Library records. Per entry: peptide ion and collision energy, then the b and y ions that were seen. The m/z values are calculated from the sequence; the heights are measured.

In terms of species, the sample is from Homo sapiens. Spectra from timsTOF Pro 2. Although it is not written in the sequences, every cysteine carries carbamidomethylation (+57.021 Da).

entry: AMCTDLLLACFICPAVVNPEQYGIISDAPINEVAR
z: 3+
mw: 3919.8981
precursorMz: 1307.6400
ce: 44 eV
mz_array: [399.727, 579.190, 869.484, 918.442, 984.511, 989.479, 1071.543, 1149.510, 1184.627, 1256.629, 1466.720]
intensity_array: [98, 18, 46, 18, 33, 77, 66, 67, 38, 100, 16]
ann: ["y7++", "b5", "y8", "b8", "y9", "b9", "y10", "b10", "y11", "y23++", "y26++"]

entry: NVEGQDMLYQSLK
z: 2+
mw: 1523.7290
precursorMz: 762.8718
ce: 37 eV
mz_array: [343.161, 347.229, 400.183, 475.287, 528.241, 638.351, 643.268, 751.435, 774.309, 882.475, 997.502, 1125.561, 1182.582, 1265.547, 1311.625]
intensity_array: [50, 10, 26, 85, 23, 55, 48, 60, 18, 37, 37, 60, 81, 8, 100]
ann: ["b3", "y3", "b4", "y4", "b5", "y5", "b6", "y6", "b7", "y7", "y8", "y9", "y10", "b11", "y11"]

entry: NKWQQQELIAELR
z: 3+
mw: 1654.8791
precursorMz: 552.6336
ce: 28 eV
mz_array: [288.203, 429.224, 488.283, 557.283, 601.367, 714.451, 813.400, 843.493, 971.552, 1099.611]
intensity_array: [47, 56, 45, 27, 100, 80, 26, 12, 98, 11]
ann: ["y2", "b3", "y4", "b4", "y5", "y6", "b6", "y7", "y8", "y9"]

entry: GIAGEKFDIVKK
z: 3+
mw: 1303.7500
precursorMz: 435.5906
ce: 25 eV
mz_array: [375.231, 487.360, 532.311, 567.830, 602.387, 703.377, 749.456]
intensity_array: [39, 50, 65, 100, 30, 27, 28]
ann: ["y6++", "y4", "y9++", "y10++", "y5", "b7", "y6"]

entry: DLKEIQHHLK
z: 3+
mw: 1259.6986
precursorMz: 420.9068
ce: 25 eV
mz_array: [260.197, 357.213, 397.256, 432.732, 452.754, 486.256, 516.801, 534.315, 599.340, 662.373, 727.398, 775.457, 864.457, 904.500, 1032.595]
intensity_array: [30, 12, 47, 96, 67, 100, 35, 43, 70, 16, 47, 39, 39, 25, 47]
ann: ["y2", "b3", "y3", "b7++", "y7++", "b4", "y8++", "y4", "b5", "y5", "b6", "y6", "b7", "y7", "y8"]

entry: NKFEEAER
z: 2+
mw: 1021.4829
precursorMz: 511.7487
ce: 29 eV
mz_array: [243.145, 304.162, 375.199, 390.214, 504.241, 519.256, 633.284, 648.299, 719.336, 780.352, 908.447]
intensity_array: [3, 10, 32, 22, 56, 8, 100, 2, 3, 99, 2]
ann: ["b2", "y2", "y3", "b3", "y4", "b4", "y5", "b5", "b6", "y6", "y7"]

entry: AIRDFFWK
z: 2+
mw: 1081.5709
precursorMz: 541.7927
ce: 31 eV
mz_array: [333.192, 456.257, 480.261, 603.325, 627.329, 750.393, 936.473]
intensity_array: [53, 33, 87, 91, 66, 100, 31]
ann: ["y2", "b4", "y3", "b5", "y4", "b6", "b7"]